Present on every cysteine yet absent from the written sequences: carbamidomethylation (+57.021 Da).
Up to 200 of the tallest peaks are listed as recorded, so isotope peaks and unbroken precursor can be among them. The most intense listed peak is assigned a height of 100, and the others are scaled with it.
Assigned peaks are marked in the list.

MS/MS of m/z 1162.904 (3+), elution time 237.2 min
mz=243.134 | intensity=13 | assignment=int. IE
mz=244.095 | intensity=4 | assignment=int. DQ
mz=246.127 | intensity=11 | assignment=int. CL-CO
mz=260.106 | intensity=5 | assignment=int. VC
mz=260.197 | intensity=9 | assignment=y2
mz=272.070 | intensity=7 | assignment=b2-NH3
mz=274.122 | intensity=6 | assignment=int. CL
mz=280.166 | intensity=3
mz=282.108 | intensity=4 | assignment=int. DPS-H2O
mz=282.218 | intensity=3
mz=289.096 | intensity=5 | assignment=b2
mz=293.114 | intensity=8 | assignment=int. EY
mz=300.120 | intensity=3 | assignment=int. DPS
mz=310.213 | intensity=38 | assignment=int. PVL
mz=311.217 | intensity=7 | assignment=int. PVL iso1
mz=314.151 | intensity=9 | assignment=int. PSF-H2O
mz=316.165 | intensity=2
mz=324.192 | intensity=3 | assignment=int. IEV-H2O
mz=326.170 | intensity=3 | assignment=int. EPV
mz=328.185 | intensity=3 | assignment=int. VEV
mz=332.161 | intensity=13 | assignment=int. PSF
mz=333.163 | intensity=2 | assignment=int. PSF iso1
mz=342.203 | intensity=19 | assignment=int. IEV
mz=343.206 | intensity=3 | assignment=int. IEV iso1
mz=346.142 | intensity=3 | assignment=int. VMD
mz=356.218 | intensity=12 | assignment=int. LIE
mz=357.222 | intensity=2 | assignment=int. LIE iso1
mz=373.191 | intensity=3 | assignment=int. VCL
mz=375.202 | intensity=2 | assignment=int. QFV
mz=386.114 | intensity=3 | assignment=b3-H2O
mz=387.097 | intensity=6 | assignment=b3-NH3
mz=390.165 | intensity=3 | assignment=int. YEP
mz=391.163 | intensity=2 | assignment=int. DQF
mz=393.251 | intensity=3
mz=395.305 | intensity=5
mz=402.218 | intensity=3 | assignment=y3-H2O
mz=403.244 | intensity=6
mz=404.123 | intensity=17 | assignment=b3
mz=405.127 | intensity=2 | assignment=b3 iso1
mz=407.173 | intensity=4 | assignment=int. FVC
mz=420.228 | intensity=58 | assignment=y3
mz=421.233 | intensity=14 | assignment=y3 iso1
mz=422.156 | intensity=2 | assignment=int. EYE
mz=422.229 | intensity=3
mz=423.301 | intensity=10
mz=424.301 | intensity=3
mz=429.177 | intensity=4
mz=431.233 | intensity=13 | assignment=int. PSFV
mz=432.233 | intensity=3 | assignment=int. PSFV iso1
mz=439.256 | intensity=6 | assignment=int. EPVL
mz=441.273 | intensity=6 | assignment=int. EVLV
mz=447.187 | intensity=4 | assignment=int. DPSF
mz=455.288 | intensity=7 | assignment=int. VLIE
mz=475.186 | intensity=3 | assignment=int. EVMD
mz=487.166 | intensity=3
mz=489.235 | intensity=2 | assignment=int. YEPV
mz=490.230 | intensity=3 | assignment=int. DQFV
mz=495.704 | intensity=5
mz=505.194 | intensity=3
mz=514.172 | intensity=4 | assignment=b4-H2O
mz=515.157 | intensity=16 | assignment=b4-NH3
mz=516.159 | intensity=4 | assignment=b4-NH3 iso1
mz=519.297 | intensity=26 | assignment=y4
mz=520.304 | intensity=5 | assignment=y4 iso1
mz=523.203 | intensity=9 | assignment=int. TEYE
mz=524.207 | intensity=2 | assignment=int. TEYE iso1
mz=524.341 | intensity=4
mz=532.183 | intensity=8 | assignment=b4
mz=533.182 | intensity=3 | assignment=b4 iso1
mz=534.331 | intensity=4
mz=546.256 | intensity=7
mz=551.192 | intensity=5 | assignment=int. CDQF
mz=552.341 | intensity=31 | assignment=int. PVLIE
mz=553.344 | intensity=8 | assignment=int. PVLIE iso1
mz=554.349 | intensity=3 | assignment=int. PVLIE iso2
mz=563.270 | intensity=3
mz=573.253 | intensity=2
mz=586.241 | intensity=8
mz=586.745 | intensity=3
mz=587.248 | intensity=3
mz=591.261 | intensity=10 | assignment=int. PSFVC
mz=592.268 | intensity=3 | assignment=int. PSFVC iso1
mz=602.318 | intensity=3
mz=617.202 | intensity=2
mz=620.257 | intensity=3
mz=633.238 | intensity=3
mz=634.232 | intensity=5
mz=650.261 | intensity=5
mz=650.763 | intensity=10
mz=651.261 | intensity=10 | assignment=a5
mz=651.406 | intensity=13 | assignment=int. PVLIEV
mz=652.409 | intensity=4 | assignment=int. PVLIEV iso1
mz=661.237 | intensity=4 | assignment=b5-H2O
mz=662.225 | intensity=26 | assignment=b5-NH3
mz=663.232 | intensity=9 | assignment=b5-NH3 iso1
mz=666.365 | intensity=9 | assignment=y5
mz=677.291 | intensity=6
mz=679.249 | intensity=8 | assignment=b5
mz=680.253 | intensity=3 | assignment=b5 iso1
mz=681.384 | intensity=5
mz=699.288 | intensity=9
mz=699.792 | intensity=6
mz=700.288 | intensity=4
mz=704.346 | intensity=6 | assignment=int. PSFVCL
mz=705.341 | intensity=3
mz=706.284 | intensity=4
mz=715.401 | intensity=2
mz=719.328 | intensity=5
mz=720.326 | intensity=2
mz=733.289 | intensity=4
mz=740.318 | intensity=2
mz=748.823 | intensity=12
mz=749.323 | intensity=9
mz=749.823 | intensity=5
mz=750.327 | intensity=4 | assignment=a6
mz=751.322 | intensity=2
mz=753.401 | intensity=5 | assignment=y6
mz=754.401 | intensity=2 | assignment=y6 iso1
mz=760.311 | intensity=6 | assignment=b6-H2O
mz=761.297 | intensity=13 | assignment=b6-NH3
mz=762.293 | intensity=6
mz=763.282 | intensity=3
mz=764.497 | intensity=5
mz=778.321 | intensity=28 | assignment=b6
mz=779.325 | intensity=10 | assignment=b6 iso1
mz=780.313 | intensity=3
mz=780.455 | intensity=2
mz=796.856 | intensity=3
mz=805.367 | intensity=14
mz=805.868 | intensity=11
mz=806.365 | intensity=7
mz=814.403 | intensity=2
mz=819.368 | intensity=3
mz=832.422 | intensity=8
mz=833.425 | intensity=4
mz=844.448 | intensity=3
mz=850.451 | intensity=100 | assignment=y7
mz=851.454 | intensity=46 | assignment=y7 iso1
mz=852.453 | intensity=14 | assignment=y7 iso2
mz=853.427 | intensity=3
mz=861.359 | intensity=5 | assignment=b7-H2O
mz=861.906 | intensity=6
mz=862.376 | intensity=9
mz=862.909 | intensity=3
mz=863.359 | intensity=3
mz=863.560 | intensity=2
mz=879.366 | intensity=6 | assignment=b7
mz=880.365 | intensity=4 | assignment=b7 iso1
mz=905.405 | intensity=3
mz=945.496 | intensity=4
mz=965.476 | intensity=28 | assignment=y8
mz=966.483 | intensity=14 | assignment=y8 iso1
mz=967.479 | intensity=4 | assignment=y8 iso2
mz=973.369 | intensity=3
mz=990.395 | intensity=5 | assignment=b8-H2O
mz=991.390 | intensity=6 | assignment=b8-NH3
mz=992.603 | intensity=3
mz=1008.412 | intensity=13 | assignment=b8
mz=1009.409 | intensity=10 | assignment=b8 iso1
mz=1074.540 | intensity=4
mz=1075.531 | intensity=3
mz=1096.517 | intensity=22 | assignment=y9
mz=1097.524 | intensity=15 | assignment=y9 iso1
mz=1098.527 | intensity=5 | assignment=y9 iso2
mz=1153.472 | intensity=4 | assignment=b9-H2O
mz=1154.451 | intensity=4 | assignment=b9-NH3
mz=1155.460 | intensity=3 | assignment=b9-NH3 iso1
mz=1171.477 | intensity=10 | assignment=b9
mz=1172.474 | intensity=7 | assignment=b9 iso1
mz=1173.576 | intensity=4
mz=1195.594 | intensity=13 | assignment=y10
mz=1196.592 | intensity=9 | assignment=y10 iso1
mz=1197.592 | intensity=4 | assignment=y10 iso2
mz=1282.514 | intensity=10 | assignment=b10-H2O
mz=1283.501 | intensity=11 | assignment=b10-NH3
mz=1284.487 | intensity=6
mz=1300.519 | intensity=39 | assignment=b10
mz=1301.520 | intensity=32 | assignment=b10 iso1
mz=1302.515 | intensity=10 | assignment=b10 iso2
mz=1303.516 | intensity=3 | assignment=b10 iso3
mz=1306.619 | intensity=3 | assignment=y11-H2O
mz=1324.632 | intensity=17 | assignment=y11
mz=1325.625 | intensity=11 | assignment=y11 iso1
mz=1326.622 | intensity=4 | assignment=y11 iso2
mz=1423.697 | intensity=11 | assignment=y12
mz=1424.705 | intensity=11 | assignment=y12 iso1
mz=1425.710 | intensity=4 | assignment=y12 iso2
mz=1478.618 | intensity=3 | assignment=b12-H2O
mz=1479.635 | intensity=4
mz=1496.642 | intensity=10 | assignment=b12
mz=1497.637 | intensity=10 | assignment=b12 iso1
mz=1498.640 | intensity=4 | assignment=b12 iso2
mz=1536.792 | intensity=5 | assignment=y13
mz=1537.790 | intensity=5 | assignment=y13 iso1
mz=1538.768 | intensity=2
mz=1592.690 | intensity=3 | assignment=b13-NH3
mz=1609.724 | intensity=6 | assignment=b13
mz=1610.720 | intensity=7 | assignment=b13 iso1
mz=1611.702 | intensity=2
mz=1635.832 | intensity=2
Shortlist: {"QCDQFVTEYEPVLIEVLVEVMDPSFVCLK": "99%"}
Formula: C157H244N34O49S3
Calculated monoisotopic mass: 3485.6809 Da
Intensity explained: 78%
Bonds covered: 23 of 28
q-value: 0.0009
Taxon: Felis catus
Order taken from the database: Q1-C2, P11-V12, I14-V16, L28-K29

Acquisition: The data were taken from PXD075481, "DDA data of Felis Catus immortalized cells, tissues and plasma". The sample comes from Felis catus. The sample: material: brain tissue; health: healthy. Protein cleavage by trypsin. How were the spectra acquired? On Q Exactive HF, using HCD.